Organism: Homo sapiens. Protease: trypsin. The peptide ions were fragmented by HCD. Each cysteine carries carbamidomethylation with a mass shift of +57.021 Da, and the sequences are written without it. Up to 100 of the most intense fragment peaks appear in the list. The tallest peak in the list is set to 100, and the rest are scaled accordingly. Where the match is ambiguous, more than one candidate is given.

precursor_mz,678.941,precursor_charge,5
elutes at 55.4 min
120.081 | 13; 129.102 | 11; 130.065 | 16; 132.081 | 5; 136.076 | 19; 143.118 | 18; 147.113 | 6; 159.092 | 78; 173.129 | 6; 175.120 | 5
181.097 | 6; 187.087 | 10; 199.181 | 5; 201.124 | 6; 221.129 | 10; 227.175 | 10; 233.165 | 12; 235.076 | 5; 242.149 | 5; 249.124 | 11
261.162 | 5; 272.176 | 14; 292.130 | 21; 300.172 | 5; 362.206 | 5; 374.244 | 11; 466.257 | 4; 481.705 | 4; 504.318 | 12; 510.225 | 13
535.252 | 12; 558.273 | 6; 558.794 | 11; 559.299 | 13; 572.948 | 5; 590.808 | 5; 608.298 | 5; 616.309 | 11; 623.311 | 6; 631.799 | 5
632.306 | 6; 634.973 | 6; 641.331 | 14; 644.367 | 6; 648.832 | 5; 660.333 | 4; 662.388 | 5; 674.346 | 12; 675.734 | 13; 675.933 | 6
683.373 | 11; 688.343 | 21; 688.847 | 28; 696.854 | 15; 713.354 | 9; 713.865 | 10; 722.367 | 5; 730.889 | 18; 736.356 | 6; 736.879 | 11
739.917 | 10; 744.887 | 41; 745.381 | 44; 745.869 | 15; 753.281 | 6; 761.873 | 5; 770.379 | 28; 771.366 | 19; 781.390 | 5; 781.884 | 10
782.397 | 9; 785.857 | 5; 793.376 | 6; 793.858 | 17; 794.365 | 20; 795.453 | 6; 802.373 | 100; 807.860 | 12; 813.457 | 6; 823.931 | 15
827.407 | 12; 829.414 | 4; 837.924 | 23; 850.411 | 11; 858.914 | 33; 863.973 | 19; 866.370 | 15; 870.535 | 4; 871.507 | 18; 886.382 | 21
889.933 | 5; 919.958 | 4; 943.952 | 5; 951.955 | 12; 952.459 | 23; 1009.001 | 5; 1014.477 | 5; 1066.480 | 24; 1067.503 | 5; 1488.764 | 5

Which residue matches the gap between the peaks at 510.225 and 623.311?
Subtraction gives 113.086, which matches the residue mass of leucine or isoleucine (L/I) (113.084).

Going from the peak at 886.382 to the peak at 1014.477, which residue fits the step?
For a gap of 128.095, the match is lysine (K), with residue mass 128.095.

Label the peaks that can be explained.
147.113 (y_1 +K), 510.225 (y_4 +SM[+15.9949]E), 623.311 (y_5 +I), 722.367 (y_6 +V), 558.794 (y_9++ +HTR), 616.309 (y_10++ +D), 802.373 (y_13++ +NEE), 535.252 (y_13+++), 858.914 (y_14++ +I), 572.948 (y_14+++), 951.955 (y_15++ +W), 634.973 (y_15+++), 608.298 (b_5), 771.366 (b_6 +Y), 886.382 (b_7 +D), 1014.477 (b_8 +K), 558.273 (b_9++ +T), 631.799 (b_10++ +F), 688.343 (b_11++ +L), 1488.764 (b_12 +I), 744.887 (b_12++), 837.924 (b_13++ +W), 129.102 (y_1-H2O), 736.356 (y_12-H2O++), 770.379 (y_13-CH4SO++), 793.376 (y_13-H2O++), 793.858 (y_13-NH3++), 850.411 (y_14-NH3++), 919.958 (y_15-CH4SO++), 829.414 (b_13-NH3++), 143.118 (a_2), 173.129 (IS-CO internal), 199.181 (LI-CO internal), 201.124 (IS internal), 221.129 (TF-CO internal), 227.175 (LI internal), 233.165 (FL-CO internal), 235.076 (SM[+15.9949] internal), 249.124 (TF internal), 261.162 (FL internal), 272.176 (IW-CO internal), 300.172 (IW internal), 362.206 (TFL internal), 374.244 (FLI internal), 120.081 (immonium F), 136.076 (immonium Y), 159.092 (immonium W), 559.299 (y_9++ iso1), 632.306 (b_10++ iso1), 688.847 (b_11++ iso1), 794.365 (y_13-NH3++ iso1), 952.459 (y_15++ iso1)

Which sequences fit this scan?
* GIWHNYDKTFLIWINEEDHTRVISM[+15.9949]EK (prob. 0.99)

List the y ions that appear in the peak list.
y1, y4, y5, y6, y9, y10, y13, y14 and y15.

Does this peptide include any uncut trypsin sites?
The enzyme failed to cut after K8 and R21, giving a count of 2.

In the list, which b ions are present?
b5, b6, b7, b8, b9, b10, b11, b12 and b13.